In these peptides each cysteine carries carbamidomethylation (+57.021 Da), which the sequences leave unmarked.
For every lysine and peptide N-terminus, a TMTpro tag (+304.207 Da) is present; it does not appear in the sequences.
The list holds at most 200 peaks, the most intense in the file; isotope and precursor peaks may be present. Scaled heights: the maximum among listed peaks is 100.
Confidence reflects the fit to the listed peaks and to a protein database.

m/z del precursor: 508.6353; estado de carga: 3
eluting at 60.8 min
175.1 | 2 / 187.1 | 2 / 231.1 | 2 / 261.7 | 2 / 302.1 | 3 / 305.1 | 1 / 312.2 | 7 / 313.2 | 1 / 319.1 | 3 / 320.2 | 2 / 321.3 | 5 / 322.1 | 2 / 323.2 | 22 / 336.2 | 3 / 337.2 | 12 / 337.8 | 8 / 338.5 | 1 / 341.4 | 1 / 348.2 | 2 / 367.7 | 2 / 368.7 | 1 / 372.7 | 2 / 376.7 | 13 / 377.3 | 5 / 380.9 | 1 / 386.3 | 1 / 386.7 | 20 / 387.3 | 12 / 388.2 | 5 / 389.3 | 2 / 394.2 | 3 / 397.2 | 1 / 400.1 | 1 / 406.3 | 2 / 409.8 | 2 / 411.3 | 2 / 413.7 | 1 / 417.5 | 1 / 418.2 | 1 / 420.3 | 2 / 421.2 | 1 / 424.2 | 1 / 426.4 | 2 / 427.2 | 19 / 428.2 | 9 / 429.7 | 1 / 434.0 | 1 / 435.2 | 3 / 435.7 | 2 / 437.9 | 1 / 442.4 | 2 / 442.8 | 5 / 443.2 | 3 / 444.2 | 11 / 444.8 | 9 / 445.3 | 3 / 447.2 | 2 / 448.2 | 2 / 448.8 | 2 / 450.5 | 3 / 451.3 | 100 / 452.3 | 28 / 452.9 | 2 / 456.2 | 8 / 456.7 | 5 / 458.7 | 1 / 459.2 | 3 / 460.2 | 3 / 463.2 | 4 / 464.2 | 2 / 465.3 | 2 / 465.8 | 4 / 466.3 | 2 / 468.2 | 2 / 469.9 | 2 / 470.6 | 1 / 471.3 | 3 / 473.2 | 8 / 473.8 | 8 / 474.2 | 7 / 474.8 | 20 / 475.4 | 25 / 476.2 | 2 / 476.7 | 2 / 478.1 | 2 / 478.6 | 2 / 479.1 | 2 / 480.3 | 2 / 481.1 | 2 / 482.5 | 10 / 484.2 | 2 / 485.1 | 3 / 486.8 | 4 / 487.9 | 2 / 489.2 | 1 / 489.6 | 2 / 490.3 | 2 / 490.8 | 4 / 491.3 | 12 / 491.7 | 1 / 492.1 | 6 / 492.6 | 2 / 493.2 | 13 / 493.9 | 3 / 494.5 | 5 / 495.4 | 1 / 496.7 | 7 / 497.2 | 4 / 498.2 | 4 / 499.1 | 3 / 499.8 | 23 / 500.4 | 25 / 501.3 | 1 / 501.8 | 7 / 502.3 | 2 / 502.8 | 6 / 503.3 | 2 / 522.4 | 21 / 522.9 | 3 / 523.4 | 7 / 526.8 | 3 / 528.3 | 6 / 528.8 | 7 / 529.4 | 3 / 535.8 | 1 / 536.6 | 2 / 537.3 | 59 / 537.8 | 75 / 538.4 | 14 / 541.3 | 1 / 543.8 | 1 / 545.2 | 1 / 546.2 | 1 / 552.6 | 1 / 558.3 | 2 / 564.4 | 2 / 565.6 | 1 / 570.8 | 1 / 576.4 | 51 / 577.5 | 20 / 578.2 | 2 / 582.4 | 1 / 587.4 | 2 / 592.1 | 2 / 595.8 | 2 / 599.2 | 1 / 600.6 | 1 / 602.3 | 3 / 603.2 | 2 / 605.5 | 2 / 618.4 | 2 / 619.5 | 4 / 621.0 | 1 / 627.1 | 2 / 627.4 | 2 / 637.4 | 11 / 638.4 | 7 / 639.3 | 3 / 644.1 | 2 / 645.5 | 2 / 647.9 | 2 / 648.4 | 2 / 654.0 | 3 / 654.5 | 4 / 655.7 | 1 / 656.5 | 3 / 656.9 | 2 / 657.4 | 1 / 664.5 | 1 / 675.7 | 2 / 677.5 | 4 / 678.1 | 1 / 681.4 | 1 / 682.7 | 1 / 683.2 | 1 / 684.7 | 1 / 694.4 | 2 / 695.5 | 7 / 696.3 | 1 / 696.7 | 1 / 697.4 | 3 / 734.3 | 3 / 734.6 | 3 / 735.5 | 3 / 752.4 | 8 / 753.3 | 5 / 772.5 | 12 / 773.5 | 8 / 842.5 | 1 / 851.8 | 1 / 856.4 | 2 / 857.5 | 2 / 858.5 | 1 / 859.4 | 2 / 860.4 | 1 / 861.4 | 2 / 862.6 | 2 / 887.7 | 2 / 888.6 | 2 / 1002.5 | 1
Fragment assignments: 451.3 is y1 | 537.8 is b8++ | 576.4 is b3 | 452.3 is y1 13C | 522.4 is y2 | 474.8 is y6++ | 577.5 is b3 13C | 386.7 is b5++ | 376.7 is y4++ | 337.2 is b4++ | 772.5 is b5 | 637.4 is y3 | 444.2 is b6++ | 752.4 is y4 | 753.3 is y4 13C
Best match: ASLPVDDAK
ID confidence: 99%
Alternative assignments: none found
Mods: only the fixed ones
Share of listed intensity explained: 37%
Bonds covered: 6 of 8
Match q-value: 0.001
From protein: Phosphate transport system permease protein (KY5_3810, A0A291QB87)
Residues: 9-17
Organism: Streptomyces formicae
Neutral mass: 1522.884 Da
Order not fixed by the main ion series: A1-L3

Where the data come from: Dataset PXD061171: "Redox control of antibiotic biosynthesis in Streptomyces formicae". The sample was sourced from Streptomyces formicae. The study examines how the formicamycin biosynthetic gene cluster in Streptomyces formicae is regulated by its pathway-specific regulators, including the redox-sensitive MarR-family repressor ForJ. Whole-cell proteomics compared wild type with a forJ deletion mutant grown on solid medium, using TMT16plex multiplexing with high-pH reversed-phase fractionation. The sample: material: whole-cell biomass; medium: SFM agar; time: 5 days growth. The protease here was trypsin. Fragmentation: CID; instrument: Orbitrap Eclipse. MS2 resolution: low (0.5 m/z tolerance).